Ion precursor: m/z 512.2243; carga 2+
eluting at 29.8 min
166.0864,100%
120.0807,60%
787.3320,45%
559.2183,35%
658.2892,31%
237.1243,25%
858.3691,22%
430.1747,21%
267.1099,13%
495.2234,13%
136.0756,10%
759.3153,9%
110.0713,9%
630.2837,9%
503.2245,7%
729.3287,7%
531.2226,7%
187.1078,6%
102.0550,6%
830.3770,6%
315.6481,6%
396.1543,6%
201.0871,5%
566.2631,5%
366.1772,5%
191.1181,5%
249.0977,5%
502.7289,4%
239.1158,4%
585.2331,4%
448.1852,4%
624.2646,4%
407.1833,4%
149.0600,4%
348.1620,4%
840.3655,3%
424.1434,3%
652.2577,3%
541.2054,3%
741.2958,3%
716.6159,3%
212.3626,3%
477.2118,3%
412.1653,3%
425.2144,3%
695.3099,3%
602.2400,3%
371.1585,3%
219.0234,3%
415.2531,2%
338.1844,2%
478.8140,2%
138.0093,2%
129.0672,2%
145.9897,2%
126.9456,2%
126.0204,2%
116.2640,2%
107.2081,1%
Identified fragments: 102.0550 imm(E); 110.0713 imm(H); 120.0807 imm(F); 136.0756 imm(Y); 166.0864 y1; 201.0871 int(EA); 237.1243 y2; 239.1158 int(EH-CO); 249.0977 int(EH-H2O); 267.1099 int(EH); 348.1620 y3-H2O; 366.1772 y6++; 396.1543 int(EHE); 412.1653 b3-H2O; 430.1747 b3; 495.2234 int(EHEV); 503.2245 prec-H2O++; 531.2226 a4; 541.2054 b4-H2O; 559.2183 b4; 658.2892 b5; 787.3320 b6; 830.3770 a7; 840.3655 b7-H2O; 858.3691 b7
Hits:
* YEHEVEAF, 0.99
Elemental formula: C47H62N10O16
Mass error: -0.5 ppm
Intensity explained: 79%
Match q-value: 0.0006
From protein: Zeta-carotene-forming phytoene desaturase (carA2, A0A0D8FYS7)
Residues whose order the peaks leave open: Y1-E2

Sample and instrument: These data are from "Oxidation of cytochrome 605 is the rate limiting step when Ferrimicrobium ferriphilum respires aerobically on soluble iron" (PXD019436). The material is from Ferrimicrobium acidiphilum DSM 19497. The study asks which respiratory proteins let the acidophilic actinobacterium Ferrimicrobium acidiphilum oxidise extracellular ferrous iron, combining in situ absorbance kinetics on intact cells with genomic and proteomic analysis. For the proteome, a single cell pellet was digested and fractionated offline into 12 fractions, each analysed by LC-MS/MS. Sample conditions: strain: DSM 19497; material: cells. Proteolysis was carried out with trypsin. The mass spectrometer used was Orbitrap Fusion, with HCD as the fragmentation method.